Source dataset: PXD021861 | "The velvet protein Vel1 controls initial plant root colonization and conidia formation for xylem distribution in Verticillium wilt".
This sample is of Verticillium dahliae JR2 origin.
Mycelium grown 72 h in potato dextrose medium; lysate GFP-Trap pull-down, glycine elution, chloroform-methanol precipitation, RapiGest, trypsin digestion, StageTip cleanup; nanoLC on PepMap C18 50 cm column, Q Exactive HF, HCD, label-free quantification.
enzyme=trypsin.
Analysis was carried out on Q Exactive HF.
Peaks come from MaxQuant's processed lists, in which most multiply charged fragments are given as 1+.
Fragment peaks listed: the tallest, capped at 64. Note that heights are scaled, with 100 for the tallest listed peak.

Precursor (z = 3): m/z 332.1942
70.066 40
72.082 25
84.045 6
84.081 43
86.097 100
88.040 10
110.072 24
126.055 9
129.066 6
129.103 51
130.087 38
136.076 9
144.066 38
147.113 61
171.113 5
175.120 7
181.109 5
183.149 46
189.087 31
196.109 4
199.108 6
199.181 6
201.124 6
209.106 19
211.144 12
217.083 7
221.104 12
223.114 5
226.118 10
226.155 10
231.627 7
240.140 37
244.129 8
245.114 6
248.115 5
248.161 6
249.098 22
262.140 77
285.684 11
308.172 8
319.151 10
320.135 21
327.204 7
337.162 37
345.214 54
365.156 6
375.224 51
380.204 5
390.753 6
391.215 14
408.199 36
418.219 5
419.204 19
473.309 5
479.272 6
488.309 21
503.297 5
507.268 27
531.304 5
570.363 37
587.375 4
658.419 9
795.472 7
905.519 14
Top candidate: AQHAVILDK
Conf.: 99%
Formula: C44H75N13O13
Calculated mass: 993.5607 Da
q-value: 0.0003
Observed mass: 993.561 Da
Annotation:
* 86.097 = imm L/I
* 262.140 = y2
* 147.113 = y1
* 129.103 = y1-18
* 375.224 = y3
* 84.081 = imm K-17
* 130.087 = y1-17
* 337.162 = b3
* 408.199 = b4
* 507.268 = b5
* 72.082 = imm V
* 110.072 = imm H
* 320.135 = b3-17
* 488.309 = y4
* 905.519 = y8-18
* 319.151 = b3-18
* 88.040 = imm D
* 658.419 = y6
* 244.129 = y2-18
* 308.172 = internal HAV
* 795.472 = y7
* 245.114 = y2-17
* 479.272 = a5
* 84.045 = imm Q-17
* 171.113 = internal AV
* 380.204 = a4
* 587.375 = y5